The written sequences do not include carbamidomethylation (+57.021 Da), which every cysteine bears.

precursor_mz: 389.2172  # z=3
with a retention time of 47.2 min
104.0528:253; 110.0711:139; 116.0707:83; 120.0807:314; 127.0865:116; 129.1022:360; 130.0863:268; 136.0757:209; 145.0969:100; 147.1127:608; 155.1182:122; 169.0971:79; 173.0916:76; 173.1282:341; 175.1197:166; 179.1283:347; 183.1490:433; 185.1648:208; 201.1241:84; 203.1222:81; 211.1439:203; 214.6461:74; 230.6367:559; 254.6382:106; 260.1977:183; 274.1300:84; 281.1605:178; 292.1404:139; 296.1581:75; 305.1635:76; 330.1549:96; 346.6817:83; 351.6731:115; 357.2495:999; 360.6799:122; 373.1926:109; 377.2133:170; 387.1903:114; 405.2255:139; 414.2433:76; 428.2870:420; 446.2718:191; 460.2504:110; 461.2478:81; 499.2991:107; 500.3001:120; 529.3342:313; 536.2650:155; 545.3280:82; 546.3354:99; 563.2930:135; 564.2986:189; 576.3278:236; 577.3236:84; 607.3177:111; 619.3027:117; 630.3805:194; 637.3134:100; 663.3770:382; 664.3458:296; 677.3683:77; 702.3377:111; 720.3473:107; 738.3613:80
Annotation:
* 147.1127 = y1+ +K
* 260.1977 = y2+ +I
* 357.2495 = y3+ +P
* 179.1283 = y3++
* 428.2870 = y4+ +A
* 214.6461 = y4++
* 529.3342 = y5+ +T
* 630.3805 = y6+ +T
* 292.1404 = b3+ +GPH
* 405.2255 = b4+ +L
* 536.2650 = b5+ +M
* 637.3134 = b6+ +T
* 738.3613 = b7+ +T
* 129.1022 = y1-H2O+
* 130.0863 = y1-NH3+
* 274.1300 = b3-H2O+
* 619.3027 = b6-H2O+
* 720.3473 = b7-H2O+
* 360.6799 = b7-H2O++
* 127.0865 = a2+
* 145.0969 = TA-CO internal
* 169.0971 = AP internal
* 173.0916 = TA internal
* 183.1490 = PI-CO internal
* 211.1439 = PI internal
* 104.0528 = Imm-M
* 110.0711 = Imm-H
Peptide call: GPHLMTTAPIK
Estimated probability: 99%
Mods: none | Precursor error: -2.3 ppm | Bonds covered: 8 of 10 | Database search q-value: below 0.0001 | Order not fixed by the main ion series: G1-H3

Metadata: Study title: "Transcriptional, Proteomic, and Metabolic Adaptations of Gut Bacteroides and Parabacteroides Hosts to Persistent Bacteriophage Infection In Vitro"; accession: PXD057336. Protease: trypsin. MS/MS on Orbitrap Exploris 480, fragmentation by HCD.